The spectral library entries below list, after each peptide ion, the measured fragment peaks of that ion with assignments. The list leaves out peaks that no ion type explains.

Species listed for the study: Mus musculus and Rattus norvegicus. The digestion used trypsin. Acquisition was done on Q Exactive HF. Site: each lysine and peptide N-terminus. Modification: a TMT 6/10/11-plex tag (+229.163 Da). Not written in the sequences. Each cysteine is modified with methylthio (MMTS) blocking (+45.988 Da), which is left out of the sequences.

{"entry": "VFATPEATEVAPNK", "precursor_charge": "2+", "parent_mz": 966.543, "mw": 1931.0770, "peak_list": [[120.080, 39, "imm F"], [227.101, 97, "int(PE)"], [230.169, 999, "whole tag"], [298.137, 210, "int(PEA)"], [301.242, 388, "a(1)+"], [329.236, 557, "b(1)+"], [476.304, 450, "b(2)+"], [490.316, 74, "y(2)+"], [547.343, 255, "b(3)+"], [587.368, 582, "y(3)+"], [648.389, 443, "b(4)+"], [658.405, 240, "y(4)+"], [1284.695, 250, "y(10)+"]]}
Certainty: 99%

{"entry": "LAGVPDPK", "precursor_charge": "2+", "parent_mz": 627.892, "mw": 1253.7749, "peak_list": [[213.086, 32, "int(PD)"], [230.169, 854, "whole tag"], [315.257, 97, "a(1)+"], [343.252, 201, "b(1)+"], [376.273, 159, "y(1)+"], [386.294, 16, "a(2)+"], [414.289, 171, "b(2)+"], [471.310, 231, "b(3)+"], [473.325, 999, "y(2)+"], [542.384, 111, "a(4)+"], [570.378, 199, "b(4)+"], [685.404, 155, "y(4)+"], [782.456, 518, "b(6)+"], [841.492, 28, "y(6)+"], [912.532, 28, "y(7)+"]]}
Certainty: 99%

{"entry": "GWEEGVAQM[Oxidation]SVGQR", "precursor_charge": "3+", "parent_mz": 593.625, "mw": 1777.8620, "peak_list": [[158.092, 157, "y(1)-NH3+"], [175.118, 357, "y(1)+"], [200.101, 131, "int(AQ)"], [230.169, 602, "whole tag"], [287.190, 216, "b(1)+"], [360.197, 280, "y(3)+"], [445.273, 177, "a(2)+"], [459.265, 116, "y(4)+"], [473.270, 173, "b(2)+"], [546.296, 349, "y(5)+"], [574.315, 141, "a(3)+"], [602.310, 375, "b(3)+"], [629.333, 235, "y(6)-CH4SO+"], [693.332, 229, "y(6)+"], [731.349, 210, "b(4)+"], [757.391, 133, "y(7)-CH4SO+"], [788.375, 999, "b(5)+"], [821.390, 160, "y(7)+"], [828.430, 130, "y(8)-CH4SO+"], [859.445, 187, "a(6)+"], [887.440, 324, "b(6)+"], [892.423, 126, "y(8)+"], [958.481, 154, "b(7)+"]]}
Certainty: 99%

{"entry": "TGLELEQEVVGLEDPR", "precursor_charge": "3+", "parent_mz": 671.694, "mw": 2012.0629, "peak_list": [[112.086, 29, "imm R-NH3"], [158.092, 51, "y(1)-NH3+"], [175.118, 317, "y(1)+"], [230.169, 130, "whole tag"], [240.096, 108, "int(EQ-H2O)"], [243.132, 49, "int(LE)"], [254.160, 36, "y(2)-H2O+"], [255.143, 97, "y(2)-NH3+"], [258.107, 122, "int(EQ)"], [272.170, 999, "y(2)+"], [331.216, 43, "b(1)+"], [388.237, 132, "b(2)+"], [473.326, 116, "a(3)+"], [501.320, 208, "b(3)+"], [602.368, 104, "a(4)+"], [630.363, 583, "b(4)+"], [686.343, 203, "y(6)+"], [715.452, 56, "a(5)+"], [743.446, 292, "b(5)+"], [785.410, 164, "y(7)+"], [872.489, 251, "b(6)+"], [884.481, 74, "y(8)+"], [1000.548, 77, "b(7)+"], [1013.525, 32, "y(9)+"], [1129.588, 140, "b(8)+"]]}
Certainty: 99%